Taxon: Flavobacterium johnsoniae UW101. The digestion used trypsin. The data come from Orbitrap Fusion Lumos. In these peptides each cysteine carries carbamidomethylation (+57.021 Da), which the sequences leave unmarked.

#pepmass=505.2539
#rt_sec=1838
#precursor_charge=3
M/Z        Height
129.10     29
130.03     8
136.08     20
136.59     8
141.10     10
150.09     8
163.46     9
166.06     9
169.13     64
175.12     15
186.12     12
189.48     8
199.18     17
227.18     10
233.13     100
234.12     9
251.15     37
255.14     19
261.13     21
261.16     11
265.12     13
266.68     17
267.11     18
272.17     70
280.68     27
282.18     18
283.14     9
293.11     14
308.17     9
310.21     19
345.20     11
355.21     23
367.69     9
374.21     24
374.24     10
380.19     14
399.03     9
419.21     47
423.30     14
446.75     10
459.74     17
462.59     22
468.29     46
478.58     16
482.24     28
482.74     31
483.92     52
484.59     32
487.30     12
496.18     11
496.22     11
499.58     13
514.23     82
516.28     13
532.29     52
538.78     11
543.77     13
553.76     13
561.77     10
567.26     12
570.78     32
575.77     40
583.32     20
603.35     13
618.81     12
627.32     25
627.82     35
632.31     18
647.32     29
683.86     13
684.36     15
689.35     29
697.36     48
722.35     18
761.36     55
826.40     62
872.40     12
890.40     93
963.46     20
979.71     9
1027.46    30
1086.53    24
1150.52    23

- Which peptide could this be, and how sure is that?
  M[Oxidation]LILHENDLM[Oxidation]PR
Chance of being right: 0.99

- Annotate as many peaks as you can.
  136.59: y2^2
175.12: y1
199.18: int(LI-CO)
227.18: int(LI)
233.13: a2
251.15: int(LH)
255.14: y2-NH3
261.13: b2
267.11: int(HE)
272.17: y2
310.21: b3-CH4SO
355.21: y3-CH4SO
374.21: b3
380.19: int(LHE)
419.21: y3
423.30: b4-CH4SO
468.29: y4-CH4SO
482.24: y8-CH4SO^2
482.74: b8-H2O^2
483.92: precursor-CH4SO^3
487.30: b4
499.58: precursor-NH3^3
514.23: y8^2
532.29: y4
538.78: y9-CH4SO^2
561.77: y9-H2O^2
570.78: y9^2
583.32: y5-CH4SO
627.32: y10^2
627.82: y10^2 iso1
647.32: y5
683.86: y11^2
684.36: y11^2 iso1
697.36: y6-CH4SO
761.36: y6
826.40: y7-CH4SO
872.40: y7-H2O
890.40: y7
963.46: y8-CH4SO
1027.46: y8

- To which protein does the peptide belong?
  Two component transcriptional regulator, winged helix family (Fjoh_3460, A5FEA3), residues 171 to 182.